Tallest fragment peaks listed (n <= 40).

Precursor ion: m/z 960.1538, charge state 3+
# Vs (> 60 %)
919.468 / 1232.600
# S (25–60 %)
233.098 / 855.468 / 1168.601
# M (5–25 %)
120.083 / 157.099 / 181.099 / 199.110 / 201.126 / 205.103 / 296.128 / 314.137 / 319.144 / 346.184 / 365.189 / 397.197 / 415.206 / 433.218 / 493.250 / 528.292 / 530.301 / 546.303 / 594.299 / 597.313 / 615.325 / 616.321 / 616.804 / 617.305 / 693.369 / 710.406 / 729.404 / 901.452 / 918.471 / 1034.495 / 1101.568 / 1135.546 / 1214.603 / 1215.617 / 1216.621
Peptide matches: {"TMISLSIGDPTVFGNLPTDPEVTQAM[Oxidation]K": "high, 99%"}
Modified residues: oxidation on M26; Elemental formula: C125H204N30O43S2; Calculated mass: 2877.4140 Da; Precursor error: +8.9 ppm; Intensity explained: 86%; Neutral mass: 2877.440 Da; Order not fixed by the main ion series: T1-M2, S6-D9, P10-L16, P20-E21, A25-K27
Peaks accounted for:
120.083	Imm-F
181.099	internal-PT-18
199.110	internal-PT
201.126	internal-IS
205.103	a2
233.098	b2
296.128	internal-DPT-18
314.137	internal-DPT
319.144	internal-FGN
346.184	b3
365.189	y3
415.206	b4-18
433.218	b4
493.250	y4
528.292	b5-18
530.301	y5-64
546.303	b5
594.299	y5
615.325	b6-18
616.321	internal-PTVFGN
616.804	y11(2+)
617.305	y11(2+) M+1
693.369	y6
855.468	y8-64
901.452	y8-18
918.471	b9
919.468	y8
1034.495	y9
1135.546	y10
1168.601	y11-64
1232.600	y11

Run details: Organism: Homo sapiens. enzyme=trypsin. Fragmentation method: HCD.